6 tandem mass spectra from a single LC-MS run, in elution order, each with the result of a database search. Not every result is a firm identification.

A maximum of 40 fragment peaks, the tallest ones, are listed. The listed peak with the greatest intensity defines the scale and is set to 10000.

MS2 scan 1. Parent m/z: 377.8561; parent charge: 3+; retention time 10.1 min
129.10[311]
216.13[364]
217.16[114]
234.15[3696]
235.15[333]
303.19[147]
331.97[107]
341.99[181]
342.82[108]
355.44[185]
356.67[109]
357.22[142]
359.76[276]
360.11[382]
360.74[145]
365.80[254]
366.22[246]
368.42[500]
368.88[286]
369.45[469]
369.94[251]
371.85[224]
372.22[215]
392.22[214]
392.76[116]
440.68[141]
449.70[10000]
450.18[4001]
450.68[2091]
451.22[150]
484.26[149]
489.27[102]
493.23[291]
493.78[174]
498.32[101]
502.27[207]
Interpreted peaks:
| m/z | ion |
|---|---|
| 129.10 | y1-H2O |
| 216.13 | y2-H2O |
| 234.15 | y2 |
| 392.22 | b7 2+ |
| 449.70 | b8 2+ |
| 493.23 | b9 2+ |
Likeliest peptide: HRYPSAADSK
Assignment confidence: 0.75
Measured neutral mass: 1130.546 Da

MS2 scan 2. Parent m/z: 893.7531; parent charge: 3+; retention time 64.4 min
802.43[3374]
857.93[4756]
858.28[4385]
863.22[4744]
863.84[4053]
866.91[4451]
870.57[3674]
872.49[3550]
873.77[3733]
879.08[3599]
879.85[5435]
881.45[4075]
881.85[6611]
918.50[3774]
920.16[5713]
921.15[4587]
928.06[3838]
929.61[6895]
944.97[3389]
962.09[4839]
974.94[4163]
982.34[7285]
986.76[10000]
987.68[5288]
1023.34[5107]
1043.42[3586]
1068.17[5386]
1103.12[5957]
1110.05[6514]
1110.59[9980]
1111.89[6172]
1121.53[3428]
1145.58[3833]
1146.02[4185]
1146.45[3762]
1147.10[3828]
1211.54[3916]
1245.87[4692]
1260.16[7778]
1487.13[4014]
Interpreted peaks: nothing assigned
Likeliest peptide: no peptide assigned
Measured neutral mass: 2678.237 Da

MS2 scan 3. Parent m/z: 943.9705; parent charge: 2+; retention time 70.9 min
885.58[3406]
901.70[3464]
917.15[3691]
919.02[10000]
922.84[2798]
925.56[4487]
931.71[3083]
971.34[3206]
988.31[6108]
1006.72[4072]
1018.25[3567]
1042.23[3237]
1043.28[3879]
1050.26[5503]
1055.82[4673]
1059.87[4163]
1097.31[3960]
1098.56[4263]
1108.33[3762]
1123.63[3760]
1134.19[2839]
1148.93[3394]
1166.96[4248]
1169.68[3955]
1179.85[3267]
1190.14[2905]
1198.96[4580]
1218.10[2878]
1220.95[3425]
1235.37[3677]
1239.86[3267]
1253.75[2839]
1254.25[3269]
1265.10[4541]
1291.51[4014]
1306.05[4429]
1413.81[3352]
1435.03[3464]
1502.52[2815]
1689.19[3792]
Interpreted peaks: nothing assigned
Likeliest peptide: no confident match
Measured neutral mass: 1885.926 Da

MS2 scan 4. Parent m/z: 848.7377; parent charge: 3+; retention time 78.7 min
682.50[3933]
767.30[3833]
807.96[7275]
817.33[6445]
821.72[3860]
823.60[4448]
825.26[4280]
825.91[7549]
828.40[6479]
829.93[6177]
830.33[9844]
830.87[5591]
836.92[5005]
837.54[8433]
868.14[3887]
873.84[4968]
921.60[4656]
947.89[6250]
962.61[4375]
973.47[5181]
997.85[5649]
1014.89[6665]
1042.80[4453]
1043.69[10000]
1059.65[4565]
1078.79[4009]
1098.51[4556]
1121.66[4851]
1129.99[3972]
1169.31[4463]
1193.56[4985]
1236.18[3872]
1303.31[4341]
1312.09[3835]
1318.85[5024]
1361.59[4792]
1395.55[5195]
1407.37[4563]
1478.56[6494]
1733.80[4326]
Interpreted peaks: nothing assigned
Likeliest peptide: no peptide assigned
Measured neutral mass: 2543.191 Da

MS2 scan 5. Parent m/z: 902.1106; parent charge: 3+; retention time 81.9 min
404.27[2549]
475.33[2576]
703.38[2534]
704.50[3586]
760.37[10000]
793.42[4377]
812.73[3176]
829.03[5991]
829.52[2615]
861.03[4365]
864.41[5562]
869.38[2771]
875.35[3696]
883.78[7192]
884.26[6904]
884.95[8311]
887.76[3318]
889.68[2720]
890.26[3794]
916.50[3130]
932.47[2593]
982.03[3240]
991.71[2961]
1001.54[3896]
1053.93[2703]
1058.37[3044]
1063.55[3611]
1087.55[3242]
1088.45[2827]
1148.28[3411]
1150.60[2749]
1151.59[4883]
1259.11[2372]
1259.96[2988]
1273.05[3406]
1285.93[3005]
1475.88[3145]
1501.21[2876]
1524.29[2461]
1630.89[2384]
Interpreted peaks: nothing assigned
Likeliest peptide: no reliable match
Measured neutral mass: 2703.310 Da

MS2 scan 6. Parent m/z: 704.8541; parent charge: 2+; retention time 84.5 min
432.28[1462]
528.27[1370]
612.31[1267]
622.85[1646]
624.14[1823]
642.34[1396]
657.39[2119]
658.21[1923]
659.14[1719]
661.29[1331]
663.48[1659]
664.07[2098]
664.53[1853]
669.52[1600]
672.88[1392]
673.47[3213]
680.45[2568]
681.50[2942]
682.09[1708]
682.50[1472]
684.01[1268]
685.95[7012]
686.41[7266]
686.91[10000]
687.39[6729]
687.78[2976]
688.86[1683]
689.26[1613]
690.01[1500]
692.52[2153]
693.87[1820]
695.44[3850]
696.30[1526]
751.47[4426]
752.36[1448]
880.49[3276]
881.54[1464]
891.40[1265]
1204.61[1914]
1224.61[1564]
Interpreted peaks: nothing assigned
Likeliest peptide: none found
Measured neutral mass: 1407.694 Da

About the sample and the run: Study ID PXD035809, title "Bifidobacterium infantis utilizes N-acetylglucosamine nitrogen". Species in the dataset: Bifidobacterium longum subsp. infantis and Bifidobacterium longum subsp. infantis ATCC 15697 = JCM 1222 = DSM 20088. The study tests whether Bifidobacterium longum subsp. infantis can use the nitrogen in N-acetylglucosamine (NAG), an amino sugar residue of human milk oligosaccharides, as a nitrogen source. The type strain was grown in modified MRS with complex nitrogen, L-cysteine only, or L-cysteine plus NAG, in triplicate. Some cultures carried 15N-labeled NAG or 15N-labeled L-cysteine so that incorporation into the proteome could be tracked and compared. Recorded for this sample: strain: ATCC 15697 (UMA 272); material: cells; medium: modified MRS with L-cysteine 0.03% only; time: mid-exponential phase. Digestion of the proteins employed trypsin. Analysis was carried out on Orbitrap Fusion. MS2 resolution: low (0.5 m/z tolerance).